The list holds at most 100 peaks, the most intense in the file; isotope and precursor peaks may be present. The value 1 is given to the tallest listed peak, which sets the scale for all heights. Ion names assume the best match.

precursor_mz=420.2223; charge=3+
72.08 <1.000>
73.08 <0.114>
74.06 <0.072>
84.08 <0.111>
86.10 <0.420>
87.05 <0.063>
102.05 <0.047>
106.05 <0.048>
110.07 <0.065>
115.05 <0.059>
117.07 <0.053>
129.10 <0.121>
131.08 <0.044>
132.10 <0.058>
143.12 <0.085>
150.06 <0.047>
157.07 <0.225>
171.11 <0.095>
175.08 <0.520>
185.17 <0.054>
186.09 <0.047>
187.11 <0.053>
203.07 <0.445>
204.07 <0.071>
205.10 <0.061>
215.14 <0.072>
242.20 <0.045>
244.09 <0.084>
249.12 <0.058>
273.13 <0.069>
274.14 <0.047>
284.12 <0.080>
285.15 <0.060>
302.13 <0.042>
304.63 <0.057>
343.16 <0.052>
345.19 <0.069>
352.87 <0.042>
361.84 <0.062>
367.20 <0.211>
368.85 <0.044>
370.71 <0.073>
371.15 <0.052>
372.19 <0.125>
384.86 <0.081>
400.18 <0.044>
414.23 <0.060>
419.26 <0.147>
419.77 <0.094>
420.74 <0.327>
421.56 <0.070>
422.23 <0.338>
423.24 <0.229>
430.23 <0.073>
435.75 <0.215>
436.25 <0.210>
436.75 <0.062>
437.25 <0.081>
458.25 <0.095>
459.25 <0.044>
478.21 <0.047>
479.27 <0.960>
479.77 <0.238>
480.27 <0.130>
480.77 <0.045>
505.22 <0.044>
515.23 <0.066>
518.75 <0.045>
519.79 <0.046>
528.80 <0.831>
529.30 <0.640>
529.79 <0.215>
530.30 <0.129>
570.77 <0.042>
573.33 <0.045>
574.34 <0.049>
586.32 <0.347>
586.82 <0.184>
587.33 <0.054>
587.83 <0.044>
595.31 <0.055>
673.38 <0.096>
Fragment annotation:
  72.08 immonium V
  73.08 immonium V+i
  84.08 immonium K-NH3
  86.10 immonium L/I
  87.05 internal GG-CO
  115.05 internal GG
  143.12 internal GI-CO
  171.11 internal GI
  187.11 internal VS
  203.07 b2
  204.07 b2+i
  274.14 a3
  284.12 b3-H2O
  302.13 b3
  352.87 y10^3
  371.15 b4-H2O
  435.75 y8^2
  436.25 y8^2+i
  436.75 y8^2+2i
  458.25 y3
  459.25 y3+i
  479.27 y9^2
  479.77 y9^2+i
  480.27 y9^2+2i
  480.77 y9^2+3i
  519.79 y10-H2O^2
  528.80 y10^2
  529.30 y10^2+i
  586.32 y11^2
Shortlist: {"SDVSGGGIKPWR": 0.90}
Formula: C55H87N17O17 | Precursor error: -1.2 ppm | Bonds covered: 5 of 11 | Organism: Methylotuvimicrobium alcaliphilum | Residues whose order the peaks leave open: G5-K9, P10-R12

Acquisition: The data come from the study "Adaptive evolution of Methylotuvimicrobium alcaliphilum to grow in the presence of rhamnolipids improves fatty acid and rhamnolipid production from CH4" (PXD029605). The sample comes from Methylotuvimicrobium alcaliphilum 20Z. Sample conditions: material: cells; medium: Pi medium with methane. Digestion enzyme: trypsin. Run on 6550 iFunnel Q-TOF LC/MS.